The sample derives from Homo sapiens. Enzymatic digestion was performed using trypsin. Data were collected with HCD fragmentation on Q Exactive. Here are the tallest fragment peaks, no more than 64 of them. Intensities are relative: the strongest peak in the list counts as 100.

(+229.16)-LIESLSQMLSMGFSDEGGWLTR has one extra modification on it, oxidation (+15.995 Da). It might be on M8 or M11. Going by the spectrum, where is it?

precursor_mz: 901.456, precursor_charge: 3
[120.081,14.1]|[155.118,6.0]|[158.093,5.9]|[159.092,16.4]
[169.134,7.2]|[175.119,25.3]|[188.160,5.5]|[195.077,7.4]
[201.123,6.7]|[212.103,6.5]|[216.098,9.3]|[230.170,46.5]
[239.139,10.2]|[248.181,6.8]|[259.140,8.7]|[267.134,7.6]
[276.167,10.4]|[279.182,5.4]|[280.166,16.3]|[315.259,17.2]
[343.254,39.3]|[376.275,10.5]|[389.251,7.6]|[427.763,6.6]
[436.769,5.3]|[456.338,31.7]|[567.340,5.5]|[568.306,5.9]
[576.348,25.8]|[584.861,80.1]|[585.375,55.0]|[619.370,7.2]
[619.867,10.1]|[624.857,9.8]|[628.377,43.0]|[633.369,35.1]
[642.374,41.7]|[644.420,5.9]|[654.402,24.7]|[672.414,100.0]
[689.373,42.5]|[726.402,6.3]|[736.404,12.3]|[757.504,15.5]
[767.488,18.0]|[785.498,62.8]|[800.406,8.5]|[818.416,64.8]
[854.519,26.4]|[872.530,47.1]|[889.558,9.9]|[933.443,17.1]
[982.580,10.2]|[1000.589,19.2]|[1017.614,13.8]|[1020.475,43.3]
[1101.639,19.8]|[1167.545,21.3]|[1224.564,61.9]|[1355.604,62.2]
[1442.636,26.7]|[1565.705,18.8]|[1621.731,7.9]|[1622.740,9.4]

(+229.16)-LIESLSQM(+15.99)LSMGFSDEGGWLTR, modified at M8. Putting the modification on M8 matches y12+ at 1355.604 and y13+ at 1442.636; putting it on M11 does not.

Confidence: 90%
Fragment assignments: y1+ (175.12) | y2+ (276.17) | y3+ (389.25) | y6+ (689.37) | y7+ (818.42) | y8+ (933.44) | y9+ (1020.48) | y10+ (1167.55) | y11+ (1224.56) | y12+ (1355.60) | y13+ (1442.64) | b1+ (343.25) | b2+ (456.34) | b3+ (585.38) | b4+ (672.41) | b5+ (785.50) | b6+ (872.53) | b7+ (1000.59) | y1-NH3+ (158.09) | y2-NH3+ (259.14) | y7-H2O+ (800.41) | b4-H2O+ (654.40) | b5-H2O+ (767.49) | b6-H2O+ (854.52) | b7-H2O+ (982.58) | a1+ (315.26) | a4+ (644.42) | a5+ (757.50) | internal SL (201.12) | internal SQ (216.10) | immonium F (120.08) | immonium W (159.09) | cleaved tag (230.17)